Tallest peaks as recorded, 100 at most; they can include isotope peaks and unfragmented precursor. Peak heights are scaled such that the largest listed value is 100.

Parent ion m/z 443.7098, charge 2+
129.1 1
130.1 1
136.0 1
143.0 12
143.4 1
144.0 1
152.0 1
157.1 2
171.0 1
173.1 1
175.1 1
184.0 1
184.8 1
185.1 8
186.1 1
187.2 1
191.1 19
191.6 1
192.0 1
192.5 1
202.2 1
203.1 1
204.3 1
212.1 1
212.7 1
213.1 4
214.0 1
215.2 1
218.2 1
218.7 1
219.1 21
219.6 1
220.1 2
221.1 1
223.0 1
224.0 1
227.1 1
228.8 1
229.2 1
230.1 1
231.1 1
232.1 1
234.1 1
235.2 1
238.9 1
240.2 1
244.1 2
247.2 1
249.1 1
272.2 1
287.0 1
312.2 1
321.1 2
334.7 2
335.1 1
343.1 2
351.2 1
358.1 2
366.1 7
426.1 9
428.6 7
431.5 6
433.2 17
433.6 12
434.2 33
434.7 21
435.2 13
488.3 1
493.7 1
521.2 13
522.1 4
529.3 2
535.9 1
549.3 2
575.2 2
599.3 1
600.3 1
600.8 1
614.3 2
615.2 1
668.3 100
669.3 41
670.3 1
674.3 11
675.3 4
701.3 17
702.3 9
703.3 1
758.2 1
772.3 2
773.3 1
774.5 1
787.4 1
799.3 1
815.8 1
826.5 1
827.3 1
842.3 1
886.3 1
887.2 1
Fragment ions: y3+ +NPK (358.1); y4+ +Y (521.2); y5+ +F (668.3); b2+ +SM (219.1); b3+ +F (366.1); a2+ (191.1); precursor-H2O++ (434.7); y4+ isotope (522.1); y5+ isotope (669.3)
Peptide: SMFYNPK
Chance of being right: 90%
Mods: none
Chemical formula: C41H59N9O11S
Calculated monoisotopic mass: 885.4055 Da
Error: -0.5 ppm
Intensity explained: 51%
Cleavages seen: 3 of 6
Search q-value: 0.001
From protein: Putative ATP-dependent RNA helicase YLR419W (YLR419W, Q06698)

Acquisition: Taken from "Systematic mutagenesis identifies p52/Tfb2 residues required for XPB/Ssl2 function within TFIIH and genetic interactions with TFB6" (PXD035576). Species of origin: Saccharomyces cerevisiae. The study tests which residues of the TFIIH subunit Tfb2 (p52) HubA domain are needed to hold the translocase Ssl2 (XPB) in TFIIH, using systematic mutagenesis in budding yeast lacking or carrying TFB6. The sample: material: Rad3-protein A immunoprecipitate (TFIIH) from whole-cell extract; medium: CSM minus leucine; extract: IgG pull-down, TEV elution, trypsin digest. Protease for the digest: trypsin. Mass spectrometer used: Orbitrap Eclipse. Fragment masses are of low resolution, good to about 0.5 m/z.